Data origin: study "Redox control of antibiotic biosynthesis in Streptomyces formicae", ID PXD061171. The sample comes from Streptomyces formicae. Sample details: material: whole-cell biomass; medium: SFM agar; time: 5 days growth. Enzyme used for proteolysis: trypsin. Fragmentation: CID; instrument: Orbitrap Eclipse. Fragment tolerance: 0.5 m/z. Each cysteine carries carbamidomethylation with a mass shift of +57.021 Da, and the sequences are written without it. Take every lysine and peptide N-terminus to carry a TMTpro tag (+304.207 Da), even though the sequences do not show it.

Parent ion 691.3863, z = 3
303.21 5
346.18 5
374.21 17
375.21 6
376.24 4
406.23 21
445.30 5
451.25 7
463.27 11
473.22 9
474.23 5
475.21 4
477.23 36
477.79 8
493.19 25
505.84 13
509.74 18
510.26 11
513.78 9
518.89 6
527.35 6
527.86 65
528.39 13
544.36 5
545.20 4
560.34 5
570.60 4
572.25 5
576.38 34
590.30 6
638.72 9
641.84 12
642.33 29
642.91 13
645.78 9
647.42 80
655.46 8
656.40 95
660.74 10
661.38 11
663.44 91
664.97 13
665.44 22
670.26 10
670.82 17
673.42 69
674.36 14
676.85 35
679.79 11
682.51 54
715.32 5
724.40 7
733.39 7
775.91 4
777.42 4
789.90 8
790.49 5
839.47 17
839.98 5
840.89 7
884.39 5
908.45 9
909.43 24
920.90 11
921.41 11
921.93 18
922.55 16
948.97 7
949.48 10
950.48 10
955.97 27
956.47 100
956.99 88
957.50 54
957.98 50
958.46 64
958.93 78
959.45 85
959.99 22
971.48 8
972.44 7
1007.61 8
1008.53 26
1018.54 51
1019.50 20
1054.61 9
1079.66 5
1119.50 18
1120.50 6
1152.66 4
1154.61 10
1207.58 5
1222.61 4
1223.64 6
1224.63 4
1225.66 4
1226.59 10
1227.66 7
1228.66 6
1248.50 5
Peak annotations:
y8	921.41
y9	1018.54
y9++	509.74
y10	1119.50
y10++	560.34
y12++	840.89
b4	1054.61
b4++	527.86
b5++	576.38
b8++	733.39
b9++	789.90
b10++	839.47
b11++	920.90
b12++	949.48
y5-NH3	590.30
b3++ or y4-NH3	477.23
y9 isotope	1019.50
y10 isotope	1120.50
First choice: SKETPPCGIVYGR [99%]
Modified residues: only the fixed ones; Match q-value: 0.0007; Protein: Secreted protein (KY5_4662c, A0A291QD17); Neutral mass: 2071.137 Da; Order not fixed by the main ion series: K2-E3, P6-G8